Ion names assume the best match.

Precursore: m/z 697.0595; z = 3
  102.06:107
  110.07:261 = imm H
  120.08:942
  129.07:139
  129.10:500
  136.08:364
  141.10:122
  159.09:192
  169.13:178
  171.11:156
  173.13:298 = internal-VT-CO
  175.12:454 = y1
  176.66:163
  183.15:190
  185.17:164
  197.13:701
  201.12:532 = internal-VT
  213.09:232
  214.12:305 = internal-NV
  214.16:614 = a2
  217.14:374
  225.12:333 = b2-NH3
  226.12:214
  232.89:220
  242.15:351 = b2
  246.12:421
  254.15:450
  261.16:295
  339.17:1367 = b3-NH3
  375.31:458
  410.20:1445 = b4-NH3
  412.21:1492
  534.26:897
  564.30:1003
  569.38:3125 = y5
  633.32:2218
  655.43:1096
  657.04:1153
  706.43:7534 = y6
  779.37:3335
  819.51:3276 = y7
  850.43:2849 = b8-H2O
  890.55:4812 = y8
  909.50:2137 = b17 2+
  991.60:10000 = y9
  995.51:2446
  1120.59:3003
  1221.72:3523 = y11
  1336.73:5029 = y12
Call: QLNALNVDMVTALHALLPR (very strong)
Mods: none; Molecular formula: C92H157N27O26S; Precursor error: +2.5 ppm; Explained intensity: 68%; Bonds covered: 10 of 18; Precursor neutral mass: 2088.157 Da; Order taken from the database: Q1-L2, N3-V7, M9-V10, A15-L17

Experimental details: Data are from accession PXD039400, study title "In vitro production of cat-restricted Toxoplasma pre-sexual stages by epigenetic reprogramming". Organisms in this study: Homo sapiens and Toxoplasma gondii RH. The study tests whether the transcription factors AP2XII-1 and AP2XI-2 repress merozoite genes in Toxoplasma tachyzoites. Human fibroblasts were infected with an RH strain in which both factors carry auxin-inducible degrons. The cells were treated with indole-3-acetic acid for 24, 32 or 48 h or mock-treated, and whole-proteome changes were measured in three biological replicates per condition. Sample details: strain: RH AP2XII-1 mAID / AP2XI-2 mAID; material: infected human foreskin fibroblast cells; genotype: AP2XII-1 and AP2XI-2 conditional double knockdown (auxin-inducible degron); treatment: indole-3-acetic acid (AP2 depletion); time: 48 h; medium: DMEM with 10% fetal bovine serum. Proteolysis was carried out with trypsin. Analysis was carried out on Q Exactive HF.